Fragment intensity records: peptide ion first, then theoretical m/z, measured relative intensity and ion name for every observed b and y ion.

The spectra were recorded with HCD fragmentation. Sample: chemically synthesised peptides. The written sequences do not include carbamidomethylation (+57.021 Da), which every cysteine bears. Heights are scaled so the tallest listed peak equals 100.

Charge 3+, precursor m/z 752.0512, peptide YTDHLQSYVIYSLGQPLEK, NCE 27
147.113	8	y1
276.155	7	y2
389.239	1	y3
392.732	2	y7++
436.248	1	y8++
486.292	52	y4
504.725	13	b8++
517.779	8	y9++
554.259	22	b9++
574.322	3	y10++
610.801	17	b10++
614.351	9	y5
630.288	4	b5
671.372	100	y6
692.333	5	b11++
735.849	4	b12++
758.347	10	b6
784.456	34	y7
845.379	8	b7
871.488	58	y8
1008.442	25	b8
1034.552	50	y9
1054.520	2	b18++
1107.510	71	b9
1147.636	13	y10
1220.595	33	b10
1246.704	2	y11
1383.658	2	b11
1470.690	1	b12

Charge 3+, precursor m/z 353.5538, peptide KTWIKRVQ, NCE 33
147.076	32	y1
246.145	2	y2
265.674	3	y4++
322.216	11	y5++
402.246	35	y3
415.256	27	y6++
465.780	50	y7++
530.341	95	y4
643.425	100	y5
657.408	3	b5
829.504	4	y6

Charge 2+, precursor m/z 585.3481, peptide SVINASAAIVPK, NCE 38
147.113	12	y1
187.108	57	b2
244.166	100	y2
300.192	6	b3
343.234	24	y3
414.235	15	b4
456.318	5	y4
485.272	3	b5
527.355	7	y5
598.392	9	y6
685.424	18	y7
714.378	1	b8
756.461	15	y8
870.504	20	y9
983.588	6	y10

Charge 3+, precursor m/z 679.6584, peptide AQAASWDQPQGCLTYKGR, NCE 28
136.074	4	immonium Y
175.119	4	y1
200.103	72	b2
232.140	13	y2
271.140	36	b3
342.177	5	b4
360.235	6	y3
429.209	4	b5
449.234	1	y7++
477.745	3	y8++
523.299	8	y4
541.774	3	y9++
590.301	57	y10++
624.346	12	y5
654.330	19	y11++
711.843	24	y12++
730.315	1	b7
737.430	7	y6
804.883	27	y13++
848.399	49	y14++
858.374	1	b8
883.918	44	y15++
897.461	6	y7
919.436	100	y16++
954.483	18	y8
1082.541	5	y9
1179.594	62	y10
1307.652	6	y11
1422.679	7	y12

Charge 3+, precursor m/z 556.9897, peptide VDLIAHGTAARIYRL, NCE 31
132.102	2	y1
215.103	14	b2
328.187	26	b3
431.767	1	y7++
441.271	3	b4
451.266	1	y3
482.290	1	y8++
510.801	20	y9++
512.308	2	b5
564.350	1	y4
579.331	42	y10++
614.849	100	y11++
649.367	1	b6
671.391	40	y12++
727.933	21	y13++
785.447	21	y14++
1020.595	1	y9

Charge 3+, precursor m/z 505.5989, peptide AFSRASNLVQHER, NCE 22
175.119	7	y1
219.113	4	b2
221.114	5	y3++
285.143	10	y4++
304.162	7	y2
334.677	12	y5++
391.219	5	y6++
424.225	31	b8++
441.220	25	y3
448.241	4	y7++
473.759	6	b9++
537.788	5	b10++
569.279	100	y4
606.318	9	b11++
648.842	24	y11++
668.347	25	y5
670.839	8	b12++
722.376	7	y12++
734.358	27	b7
847.442	50	b8
946.510	15	b9
1074.569	6	b10

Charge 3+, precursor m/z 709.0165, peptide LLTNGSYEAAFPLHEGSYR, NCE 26
175.119	2	y1
227.175	50	b2
328.223	10	b3
338.182	1	y2
374.672	6	y6++
431.214	1	y7++
442.266	2	b4
479.741	23	y8++
482.236	8	y4
499.287	2	b5
553.275	14	y9++
586.320	1	b6
588.793	8	y10++
611.278	9	y5
624.312	18	y11++
688.833	18	y12++
748.337	10	y6
770.365	23	y13++
813.881	16	y14++
842.392	41	y15++
861.421	3	y7
878.425	1	b8
899.413	35	y16++
949.937	100	y17++
958.474	49	y8
1006.479	8	y18++
1020.500	2	b10
1105.542	13	y9
1167.568	1	b11
1176.580	9	y10
1247.617	5	y11
1376.659	3	y12
1539.723	1	y13
1683.776	1	y15

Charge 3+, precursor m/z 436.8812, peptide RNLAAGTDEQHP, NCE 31
116.071	57	y1
228.140	15	b4++
253.130	21	y2
271.151	40	b2
381.188	8	y3
384.235	100	b3
455.272	90	b4
526.310	36	b5
583.331	34	b6
625.258	22	y5
726.305	5	y6
783.327	9	y7
1038.485	6	y10

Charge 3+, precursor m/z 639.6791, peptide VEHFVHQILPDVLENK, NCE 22
147.113	4	y1
229.118	7	b2
261.156	100	y2
366.177	5	b3
375.190	2	b6++
390.198	3	y3
407.719	24	y7++
439.219	36	b7++
464.261	7	y8++
495.761	62	b8++
503.282	3	y4
513.246	2	b4
552.303	69	b9++
584.832	4	y10++
600.830	2	b10++
602.351	5	y5
612.314	3	b5
653.362	3	y11++
658.343	4	b11++
702.896	2	y12++
707.878	3	b12++
717.378	2	y6
749.373	7	b6
764.420	3	b13++
776.430	5	y13++
814.430	69	y7
828.941	4	b14++
844.960	12	y14++
877.432	2	b7
909.481	1	y15++
927.515	15	y8
990.516	4	b8
1040.599	7	y9
1103.600	8	b9
1168.657	1	y10